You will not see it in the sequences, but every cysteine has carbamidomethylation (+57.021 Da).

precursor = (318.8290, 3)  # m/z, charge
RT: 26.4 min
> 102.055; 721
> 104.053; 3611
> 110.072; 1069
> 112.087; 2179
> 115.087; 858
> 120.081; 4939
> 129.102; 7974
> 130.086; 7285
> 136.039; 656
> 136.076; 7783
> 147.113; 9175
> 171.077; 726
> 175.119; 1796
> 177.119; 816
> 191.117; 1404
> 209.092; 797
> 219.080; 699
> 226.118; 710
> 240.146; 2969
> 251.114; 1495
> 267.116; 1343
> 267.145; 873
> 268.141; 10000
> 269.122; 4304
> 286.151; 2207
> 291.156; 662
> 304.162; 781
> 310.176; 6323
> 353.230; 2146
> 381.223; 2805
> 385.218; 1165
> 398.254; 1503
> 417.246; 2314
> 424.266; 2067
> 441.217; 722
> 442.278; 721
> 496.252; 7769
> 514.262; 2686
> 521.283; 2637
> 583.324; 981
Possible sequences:
  ERLDMYK (high)
Chemical formula: C41H67N11O13S
Mass error: +1.2 ppm
Bond coverage: 4 of 6
Order not fixed by the main ion series: E1-R2, L3-D4
Annotation: a(1) 102.055, imm(M) 104.053, imm(R-NH3) 112.087, y(1)-H2O 129.102, y(1)-NH3 130.086, imm(Y) 136.076, y(1) 147.113, b(3)-H2O(2+) 191.117, b(2)-H2O 268.141, b(2)-NH3 269.122, b(2) 286.151, y(2) 310.176, b(3)-H2O 381.223, int. RLD 385.218, y(3) 441.217, b(4)-H2O 496.252, b(4) 514.262

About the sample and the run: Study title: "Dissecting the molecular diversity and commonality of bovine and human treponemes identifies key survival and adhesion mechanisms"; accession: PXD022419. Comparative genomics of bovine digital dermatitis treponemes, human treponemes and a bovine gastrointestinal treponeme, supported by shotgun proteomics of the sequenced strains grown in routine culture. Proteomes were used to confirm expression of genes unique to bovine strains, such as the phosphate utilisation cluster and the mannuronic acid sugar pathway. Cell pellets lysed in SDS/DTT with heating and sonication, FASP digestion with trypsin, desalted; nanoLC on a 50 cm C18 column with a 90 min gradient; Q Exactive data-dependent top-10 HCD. Sample details: material: cell pellet. Digestion was done with trypsin. Recorded on Q Exactive.